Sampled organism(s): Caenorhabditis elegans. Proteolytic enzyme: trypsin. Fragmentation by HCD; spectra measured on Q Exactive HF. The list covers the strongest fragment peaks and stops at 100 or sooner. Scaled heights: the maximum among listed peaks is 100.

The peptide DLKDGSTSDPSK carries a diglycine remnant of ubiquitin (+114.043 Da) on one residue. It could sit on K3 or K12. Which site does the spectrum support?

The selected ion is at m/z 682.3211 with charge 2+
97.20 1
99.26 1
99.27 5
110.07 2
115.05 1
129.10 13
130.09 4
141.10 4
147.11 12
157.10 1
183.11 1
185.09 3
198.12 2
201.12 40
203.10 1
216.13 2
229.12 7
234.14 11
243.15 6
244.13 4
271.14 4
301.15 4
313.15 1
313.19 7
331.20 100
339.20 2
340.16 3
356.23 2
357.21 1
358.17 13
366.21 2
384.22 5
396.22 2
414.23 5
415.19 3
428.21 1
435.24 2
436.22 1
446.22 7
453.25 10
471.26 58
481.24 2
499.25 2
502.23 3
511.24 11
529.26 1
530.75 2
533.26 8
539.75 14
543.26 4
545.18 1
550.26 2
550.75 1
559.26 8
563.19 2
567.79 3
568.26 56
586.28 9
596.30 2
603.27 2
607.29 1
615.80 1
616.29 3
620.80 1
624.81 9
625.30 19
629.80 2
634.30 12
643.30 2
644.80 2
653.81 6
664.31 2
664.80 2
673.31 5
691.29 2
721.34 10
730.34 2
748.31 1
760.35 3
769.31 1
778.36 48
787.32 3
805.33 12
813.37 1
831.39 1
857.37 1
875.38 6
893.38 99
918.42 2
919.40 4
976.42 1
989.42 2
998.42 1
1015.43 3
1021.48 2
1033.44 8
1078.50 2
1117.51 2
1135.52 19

Placement on K3 fits y3 at 331.20, b3 at 471.26 and y9 at 893.38; placement on K12 does not. The modification lies on K3, hence DLK[GG]DGSTSDPSK.

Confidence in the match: 99%
Annotated peaks: {"y1": 147.11, "y2": 234.14, "y3": 331.20, "y4": 446.22, "y5": 533.26, "y6": 634.30, "y7": 721.34, "y8": 778.36, "y9": 893.38, "y10": 1135.52, "y10 2+": 568.26, "y11 2+": 624.81, "b2": 229.12, "b3": 471.26, "b4": 586.28, "b5": 643.30, "b6": 730.34, "b7": 831.39, "b8": 918.42, "b9": 1033.44, "y1-H2O": 129.10, "y1-NH3": 130.09, "y2-H2O": 216.13, "y3-H2O": 313.19, "y4-H2O": 428.21, "y6-H2O": 616.29, "y8-H2O": 760.35, "y9-H2O": 875.38, "y10-H2O": 1117.51, "y10-H2O 2+": 559.26, "y11-H2O 2+": 615.80, "b3-H2O": 453.25, "b5-H2O": 625.30, "b7-H2O": 813.37, "b9-H2O": 1015.43, "a2": 201.12, "parent-H2O 2+": 673.31, "internal PS-CO": 157.10, "internal PS": 185.09, "internal LK[GG]": 356.23, "internal K[GG]D": 358.17, "internal K[GG]DG": 415.19, "internal K[GG]DGS": 502.23}